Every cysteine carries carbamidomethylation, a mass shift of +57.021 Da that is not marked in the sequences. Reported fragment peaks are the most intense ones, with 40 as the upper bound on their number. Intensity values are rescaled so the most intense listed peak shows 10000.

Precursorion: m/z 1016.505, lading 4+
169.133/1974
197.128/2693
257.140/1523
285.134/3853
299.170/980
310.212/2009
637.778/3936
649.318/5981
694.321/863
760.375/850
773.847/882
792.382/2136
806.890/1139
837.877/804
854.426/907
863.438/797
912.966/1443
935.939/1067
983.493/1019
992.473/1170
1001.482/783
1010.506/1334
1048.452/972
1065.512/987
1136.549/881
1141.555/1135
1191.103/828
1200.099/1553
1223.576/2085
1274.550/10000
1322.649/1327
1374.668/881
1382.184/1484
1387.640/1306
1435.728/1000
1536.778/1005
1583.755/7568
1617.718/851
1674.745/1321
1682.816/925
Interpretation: FSGCTVHIVDESVDAGPVIVQAVVPVLPEDDENTLADR
Estimated confidence: high, 90%
Mods: only the fixed ones | Calculated monoisotopic mass: 4061.9892 Da | Share of listed intensity explained: 61% | Bonds covered: 12 of 37 | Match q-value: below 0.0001 | Measured neutral mass: 4061.991 Da | Stretches of unproven order: F1-V9, D10-D14, P17-V18, V20-A22, P25-V26, P28-E29, D30-R38
Annotated peaks: 169.133: int PV-CO | 197.128: int PV | 299.170: int VQA | 310.212: int PVI | 637.778: y11++ | 694.321: y12++ | 773.847: b14++ | 792.382: y14++ | 837.877: b16++ | 935.939: b18++ | 983.493: b9-H2O | 992.473: b19++ | 1001.482: b9 | 1048.452: y9 | 1141.555: b22++ | 1191.103: b23++ | 1274.550: y11 | 1387.640: y12 | 1583.755: y14 | 1617.718: b15 | 1674.745: b16 | 1682.816: y15
Apparently also in the isolation window: HFYAQIIDDTIGHTLVSASTLDPEFEK (3+), giving 285.134: b2 | 649.318: y5 | 760.375: b6 | 1065.512: y9 | 1136.549: y10 | 1223.576: y11 | 1322.649: y12 | 1374.668: b12 | 1435.728: y13 | 1536.778: y14

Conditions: Sample species: Aquifex aeolicus. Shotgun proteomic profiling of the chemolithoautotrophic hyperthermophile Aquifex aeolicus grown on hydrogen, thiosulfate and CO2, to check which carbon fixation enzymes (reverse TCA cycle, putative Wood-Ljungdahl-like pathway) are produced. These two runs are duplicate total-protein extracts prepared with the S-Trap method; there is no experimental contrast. Experimental condition: strain: VF5; material: cells; medium: SME mineral medium with thiosulfate under H2/CO2; time: late exponential phase; extract: total protein extract (5% SDS), S-Trap digestion. Digested with trypsin. The instrument in this experiment was Q Exactive; ions were fragmented by HCD.